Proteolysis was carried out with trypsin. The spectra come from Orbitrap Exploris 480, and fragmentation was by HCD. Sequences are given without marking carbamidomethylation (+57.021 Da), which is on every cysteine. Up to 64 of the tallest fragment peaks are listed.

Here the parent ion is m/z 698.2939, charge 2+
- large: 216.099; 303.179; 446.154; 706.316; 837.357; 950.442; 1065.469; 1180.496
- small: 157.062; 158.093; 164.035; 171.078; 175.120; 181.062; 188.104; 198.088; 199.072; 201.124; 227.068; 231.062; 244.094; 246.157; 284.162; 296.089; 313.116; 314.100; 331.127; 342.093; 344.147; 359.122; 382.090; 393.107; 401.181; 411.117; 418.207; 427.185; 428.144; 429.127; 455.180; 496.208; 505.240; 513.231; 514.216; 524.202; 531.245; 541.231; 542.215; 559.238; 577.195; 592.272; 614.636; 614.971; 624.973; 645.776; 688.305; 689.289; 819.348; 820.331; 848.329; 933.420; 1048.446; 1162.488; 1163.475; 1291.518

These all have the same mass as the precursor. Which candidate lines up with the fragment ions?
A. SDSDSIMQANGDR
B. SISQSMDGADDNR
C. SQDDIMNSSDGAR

C fits best.

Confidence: 99%
Peak identities: 158.093 -> y1-NH3 | 175.120 -> y1 | 188.104 -> a2 | 198.088 -> b2-H2O | 199.072 -> b2-NH3 | 216.099 -> b2 | 231.062 -> internal DD | 244.094 -> internal QD | 246.157 -> y2 | 303.179 -> y3 | 313.116 -> b3-H2O | 314.100 -> b3-NH3 | 331.127 -> b3 | 344.147 -> internal DDI | 359.122 -> internal QDD | 401.181 -> y4-NH3 | 418.207 -> y4 | 428.144 -> b4-H2O | 429.127 -> b4-NH3 | 446.154 -> b4 | 505.240 -> y5 | 531.245 -> a5 | 541.231 -> b5-H2O | 542.215 -> b5-NH3 | 559.238 -> b5 | 592.272 -> y6 | 645.776 -> y12-H2O++ | 688.305 -> y7-H2O | 689.289 -> p-H2O++ | 706.316 -> y7 | 819.348 -> y8-H2O | 820.331 -> y8-NH3 | 837.357 -> y8 | 933.420 -> y9-NH3 | 950.442 -> y9 | 1048.446 -> y10-NH3 | 1065.469 -> y10 | 1162.488 -> y11-H2O | 1163.475 -> y11-NH3 | 1180.496 -> y11 | 1291.518 -> y12-NH3